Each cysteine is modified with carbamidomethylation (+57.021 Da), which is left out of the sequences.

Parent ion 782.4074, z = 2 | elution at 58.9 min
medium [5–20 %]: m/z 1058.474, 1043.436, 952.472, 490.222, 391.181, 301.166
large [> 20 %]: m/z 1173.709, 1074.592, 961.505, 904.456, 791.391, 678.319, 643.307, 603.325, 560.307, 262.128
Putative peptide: NFEVLGILDNSSQK
Assignment confidence: 0.90
Modifications: none
Calculated monoisotopic mass: 1562.7940 Da
Mass error: +4.0 ppm
Intensity explained: 63%
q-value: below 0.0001
Protein match: Clarin-3 (Clrn3, Q8BHH8)
Location: 74-87
Residues the ladder does not order: N1-V4, D9-K14
Ion assignments: 490.222 [b4] | 603.325 [b5] | 643.307 [b6-NH3] | 678.319 [y6] | 791.391 [y7] | 904.456 [y8] | 961.505 [y9] | 1074.592 [y10]

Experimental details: In terms of species, the sample is from Mus musculus. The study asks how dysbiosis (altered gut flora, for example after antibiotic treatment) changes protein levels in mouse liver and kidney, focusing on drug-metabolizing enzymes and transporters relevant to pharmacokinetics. Conditions of this sample: material: kidney. Cleaved with trypsin. For these measurements the instrument was TripleTOF 5600.